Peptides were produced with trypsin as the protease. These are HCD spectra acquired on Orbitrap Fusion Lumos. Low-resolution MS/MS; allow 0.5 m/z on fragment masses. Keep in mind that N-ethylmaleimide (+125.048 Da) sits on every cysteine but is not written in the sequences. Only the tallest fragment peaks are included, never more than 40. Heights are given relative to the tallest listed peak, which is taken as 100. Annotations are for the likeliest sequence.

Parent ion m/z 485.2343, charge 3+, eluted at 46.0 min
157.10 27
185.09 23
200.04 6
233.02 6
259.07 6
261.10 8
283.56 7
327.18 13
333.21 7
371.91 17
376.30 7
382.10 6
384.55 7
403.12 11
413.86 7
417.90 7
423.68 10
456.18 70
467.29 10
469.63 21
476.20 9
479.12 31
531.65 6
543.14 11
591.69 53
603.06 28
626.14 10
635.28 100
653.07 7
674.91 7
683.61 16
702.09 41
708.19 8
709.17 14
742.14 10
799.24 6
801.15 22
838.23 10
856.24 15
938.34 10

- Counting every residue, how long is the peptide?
  Number of residues: 12.

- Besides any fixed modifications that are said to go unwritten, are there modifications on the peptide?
  Modifications to report: none.

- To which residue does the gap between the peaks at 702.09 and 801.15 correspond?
  With a residue mass of 99.07, valine (V) matches the gap of 99.06.

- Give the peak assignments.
  y2 403.12 | y4 603.06 | y5 702.09 | y6 801.15 | y7 938.34 | y7(2+) 469.63 | y8(2+) 543.14 | y9(2+) 591.69 | y10(2+) 635.28 | y11(2+) 683.61 | y11(3+) 456.18 | b6 653.07 | b6(2+) 327.18 | y10-H2O(2+) 626.14 | y11-H2O(2+) 674.91 | a2 or y1-H2O 157.10 | b2 or b4(2+) 185.09 | prec-H2O(3+) 479.12

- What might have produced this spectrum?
  SPSPFHVVAECR
Confidence: firm
Also possible: n/a